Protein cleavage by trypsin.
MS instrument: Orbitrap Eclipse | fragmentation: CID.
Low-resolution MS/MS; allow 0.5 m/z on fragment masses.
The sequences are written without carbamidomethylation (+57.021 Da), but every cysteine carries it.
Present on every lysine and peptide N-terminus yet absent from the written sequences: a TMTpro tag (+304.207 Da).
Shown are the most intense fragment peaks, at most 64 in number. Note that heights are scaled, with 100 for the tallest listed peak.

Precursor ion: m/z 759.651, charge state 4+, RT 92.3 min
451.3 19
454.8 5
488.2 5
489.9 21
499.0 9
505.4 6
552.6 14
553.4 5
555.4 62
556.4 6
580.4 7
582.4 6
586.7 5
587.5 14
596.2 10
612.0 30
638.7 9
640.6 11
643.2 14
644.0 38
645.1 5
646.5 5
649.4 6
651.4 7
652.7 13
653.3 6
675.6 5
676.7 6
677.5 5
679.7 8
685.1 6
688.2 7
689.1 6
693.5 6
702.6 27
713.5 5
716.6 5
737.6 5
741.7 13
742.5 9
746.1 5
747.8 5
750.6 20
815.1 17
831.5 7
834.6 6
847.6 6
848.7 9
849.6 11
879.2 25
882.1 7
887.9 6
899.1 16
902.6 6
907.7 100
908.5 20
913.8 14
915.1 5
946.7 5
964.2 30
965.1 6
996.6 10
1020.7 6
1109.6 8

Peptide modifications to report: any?
None to report.

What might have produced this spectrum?
NTEISFILGQEFDEVTADDRK [very strong, 99%]

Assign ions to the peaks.
451.3: y1, 499.0: b6++, 612.0: b8++, 640.6: b9++, 643.2: y14+++, 649.4: b3, 750.6: y10++, 815.1: y11++, 831.5: b5-H2O, 849.6: b5, 879.2: y12++, 907.7: y13++, 964.2: y14++, 996.6: b6, 1020.7: y15++, 1109.6: b7

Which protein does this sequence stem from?
Fatty acid-binding protein, adipocyte (FABP4, P15090), residues 60 to 80.

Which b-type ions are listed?
b3, b5, b6, b7, b8 and b9.

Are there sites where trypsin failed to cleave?
1 left uncut: after R20.

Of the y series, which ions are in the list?
y1, y10, y11, y12, y13, y14 and y15.